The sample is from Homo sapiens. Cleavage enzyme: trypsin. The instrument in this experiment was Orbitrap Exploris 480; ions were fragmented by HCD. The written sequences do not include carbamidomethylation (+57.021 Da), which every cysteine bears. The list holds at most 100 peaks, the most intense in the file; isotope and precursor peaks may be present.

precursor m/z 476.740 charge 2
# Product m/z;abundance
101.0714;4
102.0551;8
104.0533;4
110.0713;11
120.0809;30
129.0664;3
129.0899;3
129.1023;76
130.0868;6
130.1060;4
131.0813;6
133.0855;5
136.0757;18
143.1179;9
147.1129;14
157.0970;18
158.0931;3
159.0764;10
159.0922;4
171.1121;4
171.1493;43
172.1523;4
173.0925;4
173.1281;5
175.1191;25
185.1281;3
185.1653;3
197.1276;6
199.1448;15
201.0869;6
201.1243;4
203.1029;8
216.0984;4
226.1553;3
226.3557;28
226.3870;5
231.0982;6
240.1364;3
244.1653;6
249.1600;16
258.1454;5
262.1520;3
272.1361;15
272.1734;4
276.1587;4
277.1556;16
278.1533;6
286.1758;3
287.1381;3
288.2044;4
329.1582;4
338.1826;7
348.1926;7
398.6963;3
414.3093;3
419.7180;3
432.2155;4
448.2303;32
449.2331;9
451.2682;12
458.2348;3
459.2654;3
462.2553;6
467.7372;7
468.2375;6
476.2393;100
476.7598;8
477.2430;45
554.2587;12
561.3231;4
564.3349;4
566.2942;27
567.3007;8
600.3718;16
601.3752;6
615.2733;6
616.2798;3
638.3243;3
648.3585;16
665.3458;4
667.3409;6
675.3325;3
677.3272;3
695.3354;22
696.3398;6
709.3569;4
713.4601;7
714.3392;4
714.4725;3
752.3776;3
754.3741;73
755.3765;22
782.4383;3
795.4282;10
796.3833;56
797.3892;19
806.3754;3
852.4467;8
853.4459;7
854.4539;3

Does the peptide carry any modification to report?
No, none to report.

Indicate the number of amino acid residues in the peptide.
A total of 8 residues.

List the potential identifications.
GVTEDYLR (almost certain)

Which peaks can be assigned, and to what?
102.0551 [imm E], 129.1023 [a2], 130.1060 [a2 isotope], 136.0757 [imm Y], 157.0970 [b2], 158.0931 [y1-NH3], 175.1191 [y1], 240.1364 [b3-H2O], 258.1454 [b3], 288.2044 [y2], 398.6963 [y6++], 448.2303 [y7++], 451.2682 [y3], 467.7372 [precursor-H2O++], 468.2375 [precursor-H2O++ isotope], 566.2942 [y4], 567.3007 [y4 isotope], 677.3272 [y5-H2O], 695.3354 [y5], 696.3398 [y5 isotope], 796.3833 [y6], 797.3892 [y6 isotope]

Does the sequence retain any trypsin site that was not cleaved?
No missed sites.

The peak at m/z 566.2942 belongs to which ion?
m/z 566.2942: y4, the last 4 residues (DYLR), charge 1+.

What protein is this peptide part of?
Proline-rich protein 5 (PRR5, P85299), residues 192 to 199.

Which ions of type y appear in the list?
y1, y2, y3, y4, y5, y6 and y7.